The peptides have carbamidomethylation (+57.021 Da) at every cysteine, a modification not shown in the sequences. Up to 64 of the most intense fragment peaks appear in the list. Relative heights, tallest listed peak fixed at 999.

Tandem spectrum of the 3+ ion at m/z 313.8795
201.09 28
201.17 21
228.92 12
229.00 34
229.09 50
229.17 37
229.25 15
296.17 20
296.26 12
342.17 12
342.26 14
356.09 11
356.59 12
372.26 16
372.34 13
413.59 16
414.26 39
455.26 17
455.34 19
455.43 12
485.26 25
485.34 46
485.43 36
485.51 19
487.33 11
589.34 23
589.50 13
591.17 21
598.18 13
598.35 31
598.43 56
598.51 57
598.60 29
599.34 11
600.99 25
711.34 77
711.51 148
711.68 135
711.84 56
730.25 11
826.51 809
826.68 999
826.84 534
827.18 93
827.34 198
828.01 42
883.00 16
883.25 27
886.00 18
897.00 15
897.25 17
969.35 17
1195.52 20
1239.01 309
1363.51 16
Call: IDILIKPK
Estimated probability: 0.99
Modifications: none; Precursor error: +0.2 ppm; Share of listed intensity explained: 32%; Bonds covered: 4 of 7; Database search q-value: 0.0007; Protein: DNA polymerase III PolC-type (polC, A0AAE2JTT5); Position in protein: 470-477; Precursor neutral mass: 938.617 Da
Fragment assignments: 201.09 a2, 229.09 b2, 414.26 y7^2+, 455.26 b4, 485.34 y4, 598.51 y5, 711.51 y6, 826.68 y7

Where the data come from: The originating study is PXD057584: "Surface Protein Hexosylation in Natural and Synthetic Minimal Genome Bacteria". Organisms in this study: Mycoplasmoides genitalium G37 and Mycoplasma mycoides subsp. capri str. GM12. For digestion, trypsin was used. What were the spectra measured on? LTQ Orbitrap Velos Pro. Fragments were measured at unit resolution, so match them within 0.5 m/z.